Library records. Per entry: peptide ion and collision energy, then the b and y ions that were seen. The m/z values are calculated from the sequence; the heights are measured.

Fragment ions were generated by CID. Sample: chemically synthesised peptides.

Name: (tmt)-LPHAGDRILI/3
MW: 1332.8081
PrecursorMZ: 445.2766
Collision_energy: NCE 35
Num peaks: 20
132.102 1 y1
245.186 2 y2
289.187 100 b3++
315.203 3 y5++
324.705 29 b4++
343.254 45 b1
343.713 8 y6++
353.216 7 b5++
379.232 3 y7++
410.729 6 b6++
440.307 3 b2
488.780 7 b7++
496.288 3 y9++
514.371 5 y4
545.322 10 b8++
577.366 12 b3
601.864 41 b9++
629.398 5 y5
686.420 55 y6
757.457 72 y7

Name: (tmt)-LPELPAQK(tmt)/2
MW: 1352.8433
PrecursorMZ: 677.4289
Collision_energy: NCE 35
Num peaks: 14
343.254 33 b1
376.276 7 y1
393.258 1 y5++
504.334 8 y2
506.305 4 y7++
569.350 22 b3
575.371 3 y3
672.424 5 y4
682.434 3 b4
785.508 15 y5
850.524 2 b6
914.551 1 y6
978.582 3 b7
1011.604 100 y7

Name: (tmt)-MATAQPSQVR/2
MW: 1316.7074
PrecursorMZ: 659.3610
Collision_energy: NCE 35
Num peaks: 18
274.187 2 y2
293.669 2 y5++
361.211 31 b1
402.246 3 y3
432.248 24 b2
489.278 7 y4
533.295 24 b3
586.331 50 y5
604.333 26 b4
714.389 15 y6
732.391 100 b5
785.426 26 y7
829.444 1 b6
886.474 36 y8
916.476 9 b7
957.511 57 y9
1044.535 13 b8
1143.603 14 b9

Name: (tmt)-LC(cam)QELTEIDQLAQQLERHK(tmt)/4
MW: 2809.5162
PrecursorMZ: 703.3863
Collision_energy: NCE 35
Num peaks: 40
257.171 1 y2++
335.222 5 y3++
343.254 2 b1
376.276 6 y1
399.743 8 y4++
413.577 3 y8+++
451.272 2 y9+++
456.285 6 y5++
493.958 4 y10+++
503.285 7 b2
513.335 5 y2
520.314 13 y6++
532.300 7 y11+++
569.995 10 y12+++
584.343 28 y7++
613.009 10 y13+++
619.862 52 y8++
631.344 7 b3
646.692 17 y14+++
669.436 3 y3
676.404 44 y9++
684.386 5 y15+++
740.433 35 y10++
760.386 27 b4
770.087 1 y17+++
798.478 100 y4
812.423 4 b18+++
823.430 3 y18+++
854.489 40 y12++
873.470 23 b5
911.562 6 y5
919.010 25 y13++
969.534 34 y14++
974.518 10 b6
1026.076 6 y15++
1103.560 20 b7
1149.602 1 b17++
1216.645 4 b8
1218.131 3 b18++
1331.671 2 b9

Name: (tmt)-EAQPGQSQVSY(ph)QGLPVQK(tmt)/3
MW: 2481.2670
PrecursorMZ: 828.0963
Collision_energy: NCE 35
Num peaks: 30
350.731 12 y4++
359.213 2 b1
376.276 8 y1
407.273 2 y5++
430.250 3 b2
435.784 1 y6++
499.813 3 y7++
504.334 8 y2
558.308 30 b3
603.403 4 y3
664.844 4 y9++
700.456 100 y4
712.383 2 b5
714.378 4 y10++
778.408 4 y11++
813.540 13 y5
840.441 7 b6
870.561 12 y6
885.953 1 y13++
914.464 1 y14++
927.473 3 b7
962.990 5 y15++
998.620 4 y7
1055.532 12 b8
1062.538 1 y17++
1154.600 13 b9
1241.632 3 b10
1328.681 2 y9
1484.662 3 b11
1612.721 1 b12